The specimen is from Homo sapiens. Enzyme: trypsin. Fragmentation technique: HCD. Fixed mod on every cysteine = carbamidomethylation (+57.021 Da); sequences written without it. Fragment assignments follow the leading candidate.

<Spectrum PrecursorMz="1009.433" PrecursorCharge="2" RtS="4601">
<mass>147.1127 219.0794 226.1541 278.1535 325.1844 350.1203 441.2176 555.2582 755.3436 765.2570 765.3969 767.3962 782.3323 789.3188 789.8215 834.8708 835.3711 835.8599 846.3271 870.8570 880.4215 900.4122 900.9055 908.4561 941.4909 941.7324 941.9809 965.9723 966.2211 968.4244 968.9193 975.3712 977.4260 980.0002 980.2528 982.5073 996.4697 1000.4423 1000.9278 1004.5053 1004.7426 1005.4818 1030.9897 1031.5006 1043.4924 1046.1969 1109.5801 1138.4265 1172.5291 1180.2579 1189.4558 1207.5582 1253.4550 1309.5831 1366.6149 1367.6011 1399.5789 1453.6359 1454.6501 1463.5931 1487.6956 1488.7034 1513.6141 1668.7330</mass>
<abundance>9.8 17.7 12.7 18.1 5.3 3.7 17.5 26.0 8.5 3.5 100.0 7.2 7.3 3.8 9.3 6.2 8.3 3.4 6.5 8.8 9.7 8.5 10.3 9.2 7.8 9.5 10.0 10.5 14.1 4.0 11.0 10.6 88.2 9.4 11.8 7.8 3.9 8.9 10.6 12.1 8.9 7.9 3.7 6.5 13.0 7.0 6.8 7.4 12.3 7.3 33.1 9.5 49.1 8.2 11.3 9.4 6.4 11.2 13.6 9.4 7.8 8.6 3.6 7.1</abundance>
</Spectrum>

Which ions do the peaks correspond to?
ion	m/z
y1	147.1127
y2	278.1535
y3	441.2176
y4	555.2582
y6	765.3969
y7	880.4215
y8	1043.4924
y9	1172.5291
y10	1309.5831
y11	1366.6149
y12	1453.6359
y14	1668.7330
y14 2+	834.8708
b2	219.0794
b3	350.1203
b8	846.3271
b9	975.3712
b10	1138.4265
b11	1253.4550
b13	1463.5931
b14 2+	789.3188
b15 2+	870.8570
b11-CH4SO	1189.4558
parent-CH4SO 2+	977.4260
int PIN	325.1844
y14 2+ iso1	835.3711
y12 iso1	1454.6501

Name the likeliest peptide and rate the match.
  AM[+15.9949]MSQSGHEYDPINYMK - 0.95

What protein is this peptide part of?
E3 ubiquitin-protein ligase RBBP6 (RBBP6, Q7Z6E9), residues 133 to 149.

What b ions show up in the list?
b2, b3, b8, b9, b10, b11, b13, b14 and b15.

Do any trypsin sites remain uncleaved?
No missed sites.